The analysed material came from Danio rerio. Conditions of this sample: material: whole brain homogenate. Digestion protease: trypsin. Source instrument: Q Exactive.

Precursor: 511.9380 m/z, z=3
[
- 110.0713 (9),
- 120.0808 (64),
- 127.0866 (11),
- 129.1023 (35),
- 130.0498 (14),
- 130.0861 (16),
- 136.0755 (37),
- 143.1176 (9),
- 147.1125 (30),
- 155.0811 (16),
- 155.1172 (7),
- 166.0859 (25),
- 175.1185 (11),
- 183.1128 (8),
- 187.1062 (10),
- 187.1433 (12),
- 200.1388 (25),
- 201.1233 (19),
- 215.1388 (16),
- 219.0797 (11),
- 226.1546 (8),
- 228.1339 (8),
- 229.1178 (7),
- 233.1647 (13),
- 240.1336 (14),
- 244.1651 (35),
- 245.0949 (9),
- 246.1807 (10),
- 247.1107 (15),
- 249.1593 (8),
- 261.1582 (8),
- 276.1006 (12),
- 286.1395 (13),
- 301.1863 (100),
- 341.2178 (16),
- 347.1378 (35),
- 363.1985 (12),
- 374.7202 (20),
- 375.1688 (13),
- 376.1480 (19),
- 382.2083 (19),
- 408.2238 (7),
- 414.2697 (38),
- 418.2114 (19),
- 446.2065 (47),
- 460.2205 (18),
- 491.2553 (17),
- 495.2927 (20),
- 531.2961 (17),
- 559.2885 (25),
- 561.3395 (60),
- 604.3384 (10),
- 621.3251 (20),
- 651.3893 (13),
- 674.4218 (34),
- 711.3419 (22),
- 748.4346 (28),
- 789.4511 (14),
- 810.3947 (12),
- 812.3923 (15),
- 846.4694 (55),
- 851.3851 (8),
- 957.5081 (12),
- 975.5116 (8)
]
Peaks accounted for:
147.1125  y1
244.1651  y2
301.1863  y3
414.2697  y4
561.3395  y5
674.4218  y6
789.4511  y7
846.4694  y8
975.5116  y9
247.1107  b2
375.1688  b4
446.2065  b5
559.2885  b6
129.1023  y1-H2O
130.0861  y1-NH3
226.1546  y2-H2O
957.5081  y9-H2O
183.1128  b2-CH4SO
382.2083  b5-CH4SO
495.2927  b6-CH4SO
418.2114  a5
531.2961  a6
127.0866  GP-CO internal
155.0811  GP internal
201.1233  DL-CO internal
219.0797  M[Oxidation]A internal
229.1178  DL internal
233.1647  LF-CO internal
261.1582  LF internal
276.1006  M[Oxidation]AG internal
286.1395  GDL internal
347.1378  M[Oxidation]AGA internal
120.0808  imm F
Sequences that fit:
- VM[Oxidation]AGALEGDLFIGPK (confidence 0.99)
Molecular formula: C69H112N16O21S
Calculated mass: 1532.7909 Da
Precursor mass error: +0.8 ppm
Intensity explained: 64%
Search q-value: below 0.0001
From protein: Actin related protein 1, centractin (actr1b, Q7ZUZ2)
Taxon: Danio rerio